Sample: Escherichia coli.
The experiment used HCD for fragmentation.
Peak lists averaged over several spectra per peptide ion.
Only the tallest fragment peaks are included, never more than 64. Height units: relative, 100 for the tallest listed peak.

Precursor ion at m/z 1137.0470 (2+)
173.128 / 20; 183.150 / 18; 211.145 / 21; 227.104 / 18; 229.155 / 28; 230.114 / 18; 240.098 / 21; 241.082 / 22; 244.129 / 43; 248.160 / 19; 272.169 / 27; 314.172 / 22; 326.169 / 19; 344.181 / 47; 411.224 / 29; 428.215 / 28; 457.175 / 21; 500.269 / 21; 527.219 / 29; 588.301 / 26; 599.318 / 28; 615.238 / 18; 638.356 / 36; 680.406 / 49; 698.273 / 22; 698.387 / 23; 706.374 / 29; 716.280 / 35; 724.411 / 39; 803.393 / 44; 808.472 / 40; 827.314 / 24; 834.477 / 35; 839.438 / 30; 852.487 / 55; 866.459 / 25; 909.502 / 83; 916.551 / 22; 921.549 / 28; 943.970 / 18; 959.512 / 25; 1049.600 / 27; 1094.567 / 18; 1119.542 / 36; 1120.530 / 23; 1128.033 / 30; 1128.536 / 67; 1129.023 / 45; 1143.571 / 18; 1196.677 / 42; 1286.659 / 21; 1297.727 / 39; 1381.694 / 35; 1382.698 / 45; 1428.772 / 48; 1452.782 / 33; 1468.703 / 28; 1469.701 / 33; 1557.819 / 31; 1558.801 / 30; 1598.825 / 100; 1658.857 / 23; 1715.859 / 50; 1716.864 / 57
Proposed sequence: [Acetyl]-SEQNNTEMTFQIQRIYTK (prob. 99%)
Modifications: acetylation on the N-terminus; Elemental formula: C97H153N27O34S; Theoretical neutral mass: 2272.0794 Da; Share of listed intensity explained: 34%; From protein: Protein-export protein SecB (secB, P0AG86); Location: 2-19; Taxon: Escherichia coli
Peaks accounted for: 241.082 (b2-H2O), 248.160 (y2), 411.224 (y3), 615.238 (b5), 680.406 (y5), 698.273 (b6-H2O), 706.374 (y11-NH3(2+)), 716.280 (b6), 808.472 (y6), 827.314 (b7-H2O), 921.549 (y7), 943.970 (y15(2+)), 1049.600 (y8), 1128.033 (precursor-H2O(2+)), 1128.536 (precursor-NH3(2+)), 1129.023 (precursor-NH3(2+) 13C), 1196.677 (y9), 1297.727 (y10), 1428.772 (y11), 1557.819 (y12), 1558.801 (y12 13C), 1658.857 (y13)